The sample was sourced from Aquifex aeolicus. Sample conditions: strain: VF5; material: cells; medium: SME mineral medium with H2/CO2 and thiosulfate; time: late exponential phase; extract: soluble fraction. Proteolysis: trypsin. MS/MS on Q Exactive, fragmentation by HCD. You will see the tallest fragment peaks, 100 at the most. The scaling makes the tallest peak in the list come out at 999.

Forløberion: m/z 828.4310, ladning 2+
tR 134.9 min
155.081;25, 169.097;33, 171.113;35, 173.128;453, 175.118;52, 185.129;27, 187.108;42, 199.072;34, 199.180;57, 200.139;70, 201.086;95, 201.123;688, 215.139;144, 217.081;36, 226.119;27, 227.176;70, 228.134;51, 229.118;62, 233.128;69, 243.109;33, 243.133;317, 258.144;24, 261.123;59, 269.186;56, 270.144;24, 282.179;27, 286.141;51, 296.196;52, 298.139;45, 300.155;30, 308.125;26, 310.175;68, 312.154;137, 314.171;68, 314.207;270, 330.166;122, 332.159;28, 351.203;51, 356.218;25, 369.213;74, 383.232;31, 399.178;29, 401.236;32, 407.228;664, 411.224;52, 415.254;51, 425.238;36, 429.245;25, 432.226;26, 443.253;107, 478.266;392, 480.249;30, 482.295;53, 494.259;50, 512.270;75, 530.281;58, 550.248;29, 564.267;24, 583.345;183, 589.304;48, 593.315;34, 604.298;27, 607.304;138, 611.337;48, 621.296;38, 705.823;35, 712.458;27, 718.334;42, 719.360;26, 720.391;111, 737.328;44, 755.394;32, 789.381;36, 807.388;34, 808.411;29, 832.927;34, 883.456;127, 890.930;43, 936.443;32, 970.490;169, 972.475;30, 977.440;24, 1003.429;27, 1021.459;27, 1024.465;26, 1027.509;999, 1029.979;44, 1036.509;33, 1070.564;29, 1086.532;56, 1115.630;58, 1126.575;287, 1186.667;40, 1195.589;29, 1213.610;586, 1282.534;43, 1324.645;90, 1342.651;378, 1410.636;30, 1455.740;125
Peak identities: 310.175 (y2 +YK), 407.228 (y3 +P), 478.266 (y4 +A), 607.304 (y5 +E), 720.391 (y6 +L), 883.456 (y7 +Y), 970.490 (y8 +S), 1027.509 (y9 +G), 1126.575 (y10 +V), 1213.610 (y11 +S), 1342.651 (y12 +E), 1455.740 (y13 +L), 201.123 (b2 +SL), 314.207 (b3 +L), 443.253 (b4 +E), 530.281 (b5 +S), 589.304 (y5-H2O), 1195.589 (y11-H2O), 1324.645 (y12-H2O), 719.360 (y13-H2O(2+)), 296.196 (b3-H2O), 425.238 (b4-H2O), 512.270 (b5-H2O), 611.337 (b6-H2O), 755.394 (b8-H2O), 173.128 (a2), 415.254 (a4), 169.097 (int AP), 187.108 (int SV), 199.072 (int ES-H2O), 199.180 (int LL-CO), 201.086 (int EA), 215.139 (int LE-CO), 217.081 (int ES), 227.176 (int LL), 233.128 (int PY-CO), 243.133 (int LE), 261.123 (int PY), 298.139 (int EAP), 308.125 (int GSY), 312.154 (int LES-H2O), 314.171 (int LEA), 330.166 (int LES), 332.159 (int APY), 356.218 (int LLE), 411.224 (int LEAP)
Leading candidate: SLLESVGSYLEAPYK
Posterior probability: 0.99
Modified residues: none
Formula: C76H118N16O25
Theoretical neutral mass: 1654.8454 Da
Precursor error: +1.2 ppm
Explained intensity: 78%
Bonds covered: 12 of 14
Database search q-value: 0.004
Protein: Isoleucine--tRNA ligase (ileS, O66651)
Species: Aquifex aeolicus
Precursor neutral mass: 1654.847 Da
Order taken from the database: S1-L2, Y14-K15